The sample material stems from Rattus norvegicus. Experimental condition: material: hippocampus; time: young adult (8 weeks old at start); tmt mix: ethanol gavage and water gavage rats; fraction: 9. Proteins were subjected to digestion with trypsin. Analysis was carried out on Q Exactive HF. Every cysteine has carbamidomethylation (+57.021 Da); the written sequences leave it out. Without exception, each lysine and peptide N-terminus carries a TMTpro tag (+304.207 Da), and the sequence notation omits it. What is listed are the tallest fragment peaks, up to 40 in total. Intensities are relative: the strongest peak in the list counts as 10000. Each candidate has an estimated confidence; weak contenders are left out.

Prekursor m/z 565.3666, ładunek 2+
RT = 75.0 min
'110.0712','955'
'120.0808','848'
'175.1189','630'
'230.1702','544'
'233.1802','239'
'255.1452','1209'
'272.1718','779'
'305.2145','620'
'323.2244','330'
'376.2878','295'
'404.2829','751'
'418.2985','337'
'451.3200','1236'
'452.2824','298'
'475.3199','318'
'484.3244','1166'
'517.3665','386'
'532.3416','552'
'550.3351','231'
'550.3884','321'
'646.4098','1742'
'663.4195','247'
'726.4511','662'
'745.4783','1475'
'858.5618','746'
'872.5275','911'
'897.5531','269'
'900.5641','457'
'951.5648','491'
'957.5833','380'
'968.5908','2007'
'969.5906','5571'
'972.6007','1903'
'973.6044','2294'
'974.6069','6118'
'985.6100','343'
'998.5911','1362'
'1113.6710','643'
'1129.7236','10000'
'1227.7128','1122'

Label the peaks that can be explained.
  1129.72 precursor
  646.41 b3
  745.48 b4
  255.15 y2-NH3
  484.32 y4
  272.17 y2
  404.28 b1
  858.56 b5
  726.45 y6
  175.12 y1
  305.21 intact tag
  517.37 b2
  376.29 a1

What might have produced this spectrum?
VIEVLPR
Reliability: 99%

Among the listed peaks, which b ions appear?
b1, b2, b3, b4 and b5.

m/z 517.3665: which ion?
The m/z 517.3665 peak is b2, meaning the first 2 residues (VI), charge 1+.